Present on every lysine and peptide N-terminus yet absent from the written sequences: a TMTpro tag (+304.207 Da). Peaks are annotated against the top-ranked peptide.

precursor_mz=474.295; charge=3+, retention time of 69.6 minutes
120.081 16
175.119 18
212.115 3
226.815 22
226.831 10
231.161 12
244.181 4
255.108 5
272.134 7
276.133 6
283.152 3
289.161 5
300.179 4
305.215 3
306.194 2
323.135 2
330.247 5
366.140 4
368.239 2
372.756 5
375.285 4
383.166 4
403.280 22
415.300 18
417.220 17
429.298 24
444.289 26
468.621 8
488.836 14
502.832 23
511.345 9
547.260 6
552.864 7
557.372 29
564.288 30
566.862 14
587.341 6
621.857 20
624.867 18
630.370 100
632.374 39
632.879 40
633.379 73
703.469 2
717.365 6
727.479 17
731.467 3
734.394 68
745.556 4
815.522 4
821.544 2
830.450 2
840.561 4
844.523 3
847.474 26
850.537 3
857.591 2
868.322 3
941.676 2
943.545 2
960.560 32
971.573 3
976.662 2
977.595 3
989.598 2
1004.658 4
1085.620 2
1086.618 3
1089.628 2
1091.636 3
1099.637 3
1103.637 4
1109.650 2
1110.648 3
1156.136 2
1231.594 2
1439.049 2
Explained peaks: 175.119 y1, 289.161 y2, 417.220 y3, 564.288 y4, 734.394 y6, 847.474 y7, 960.560 y8, 231.161 b1++, 372.756 b4++, 857.591 b5, 429.298 b5++, 1004.658 b6, 502.832 b6++, 566.862 b7++, 272.134 y2-NH3, 547.260 y4-NH3, 717.365 y6-NH3, 830.450 y7-NH3, 557.372 b2-NH3, 727.479 b4-NH3, 840.561 b5-NH3, 976.662 a6, 468.621 parent-NH3+++, 276.133 internal-FQ, 120.081 imm. F, 305.215 whole tag
ID: RLLGLFQNR [0.99]
Formula: C58[13C]7H110N18[15N]2O15; Theoretical neutral mass: 1419.8635 Da; Share of listed intensity explained: 42%; Bond coverage: 8 of 8; Precursor neutral mass: 1419.863 Da

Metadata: The peptides come from proteins digested with trypsin. Acquired on Orbitrap Fusion Lumos.